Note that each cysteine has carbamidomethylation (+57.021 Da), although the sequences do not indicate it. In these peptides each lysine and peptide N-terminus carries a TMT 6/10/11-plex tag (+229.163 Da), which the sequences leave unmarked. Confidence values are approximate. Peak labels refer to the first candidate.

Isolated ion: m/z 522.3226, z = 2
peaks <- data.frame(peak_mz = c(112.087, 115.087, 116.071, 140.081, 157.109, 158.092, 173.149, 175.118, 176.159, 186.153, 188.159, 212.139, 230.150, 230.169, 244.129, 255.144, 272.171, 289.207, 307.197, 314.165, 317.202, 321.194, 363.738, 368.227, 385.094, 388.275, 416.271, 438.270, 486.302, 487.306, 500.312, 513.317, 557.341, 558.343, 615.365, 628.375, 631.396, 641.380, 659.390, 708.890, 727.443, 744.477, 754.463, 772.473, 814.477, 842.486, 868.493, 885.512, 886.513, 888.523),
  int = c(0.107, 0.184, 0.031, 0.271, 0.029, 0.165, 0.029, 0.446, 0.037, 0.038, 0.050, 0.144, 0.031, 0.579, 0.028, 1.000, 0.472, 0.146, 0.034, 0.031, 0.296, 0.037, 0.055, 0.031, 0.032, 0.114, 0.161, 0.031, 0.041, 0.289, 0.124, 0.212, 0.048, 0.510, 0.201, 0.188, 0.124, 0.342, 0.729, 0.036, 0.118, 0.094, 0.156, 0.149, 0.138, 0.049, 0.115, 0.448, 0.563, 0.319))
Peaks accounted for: y2-NH3+ at 255.14; b5+ at 659.39; cleaved tag at 230.17; b4+ at 558.34; y2+ at 272.17; y1+ at 175.12; b5-H2O+ at 641.38; b1+ at 317.20; b3+ at 487.31; p-H2O++ at 513.32; y6+ at 628.38; y1-NH3+ at 158.09; b2+ at 416.27; b6-H2O+ at 754.46; b6+ at 772.47; a1+ at 289.21; a5+ at 631.40; y7+ at 727.44; a2+ at 388.28; imm. R-NH3 at 112.09; a6+ at 744.48; y5+ at 557.34; y4+ at 486.30; y3-NH3+ at 368.23; y1-H2O+ at 157.11; int(AAT) at 244.13
Ranking:
1. SVAATIPR: very high, 99%
Elemental formula: C43[13C]4H83N12[15N]O13; Monoisotopic mass: 1042.6338 Da; Precursor mass error: -3.0 ppm; Share of listed intensity explained: 68%; Backbone bonds with an ion: 7 of 7; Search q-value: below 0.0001; Protein: GRB2-associated-binding protein 2 (Gab2, Q9Z1S8); Species: Mus musculus; Observed mass: 1042.631 Da; Order not shown by the fragments: none

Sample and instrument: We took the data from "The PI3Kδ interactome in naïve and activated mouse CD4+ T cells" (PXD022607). The sample originates from Mus musculus. Sample conditions: material: CD4+ T cell blasts; extract: streptavidin affinity purification; mixed: p110δ-AviTag vs control pull-down, unstimulated vs TCR-stimulated. Proteolysis was carried out with trypsin. Run on Q Exactive Plus, fragmented with HCD.